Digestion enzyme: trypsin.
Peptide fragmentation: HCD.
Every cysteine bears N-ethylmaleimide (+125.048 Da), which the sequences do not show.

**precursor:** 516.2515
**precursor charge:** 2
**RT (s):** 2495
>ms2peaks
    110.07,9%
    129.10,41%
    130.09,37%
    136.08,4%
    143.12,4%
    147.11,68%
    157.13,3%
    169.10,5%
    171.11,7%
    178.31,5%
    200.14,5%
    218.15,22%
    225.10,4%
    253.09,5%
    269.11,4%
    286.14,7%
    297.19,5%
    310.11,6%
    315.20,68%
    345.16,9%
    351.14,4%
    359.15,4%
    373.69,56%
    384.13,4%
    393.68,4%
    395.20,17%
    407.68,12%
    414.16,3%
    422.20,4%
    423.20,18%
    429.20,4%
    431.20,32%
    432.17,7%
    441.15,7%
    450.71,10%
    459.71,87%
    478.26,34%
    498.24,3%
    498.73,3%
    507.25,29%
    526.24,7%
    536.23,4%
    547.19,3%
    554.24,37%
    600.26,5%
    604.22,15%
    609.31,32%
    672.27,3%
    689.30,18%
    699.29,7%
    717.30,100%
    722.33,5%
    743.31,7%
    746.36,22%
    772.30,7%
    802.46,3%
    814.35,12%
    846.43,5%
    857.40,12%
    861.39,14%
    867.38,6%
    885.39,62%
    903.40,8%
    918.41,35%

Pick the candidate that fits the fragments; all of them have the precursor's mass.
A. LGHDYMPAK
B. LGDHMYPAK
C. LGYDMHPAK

B, namely LGDHMYPAK.

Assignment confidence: near certain, 99%
Assigned peaks: {"immonium H": 110.07, "y1-H2O": 129.10, "y1-NH3": 130.09, "immonium Y": 136.08, "a2": 143.12, "y1": 147.11, "internal PA": 169.10, "b2": 171.11, "y2-H2O": 200.14, "y2": 218.15, "internal DH-CO": 225.10, "internal DH": 253.09, "internal HM": 269.11, "b3": 286.14, "y3-H2O": 297.19, "internal GDH": 310.11, "y3": 315.20, "b6^2+": 359.15, "y6^2+": 373.69, "internal DHM": 384.13, "a4": 395.20, "b7^2+": 407.68, "y7-H2O^2+": 422.20, "b4": 423.20, "y7^2+": 431.20, "internal HMY": 432.17, "internal GDHM": 441.15, "y8-H2O^2+": 450.71, "y8^2+": 459.71, "y4": 478.26, "precursor-H2O^2+": 507.25, "a5": 526.24, "b5-H2O": 536.23, "internal DHMY": 547.19, "b5": 554.24, "y5": 609.31, "a6": 689.30, "b6-H2O": 699.29, "b6": 717.30, "y6": 746.36, "b7": 814.35, "a8": 857.40, "y7": 861.39, "b8-H2O": 867.38, "b8": 885.39, "y8": 918.41}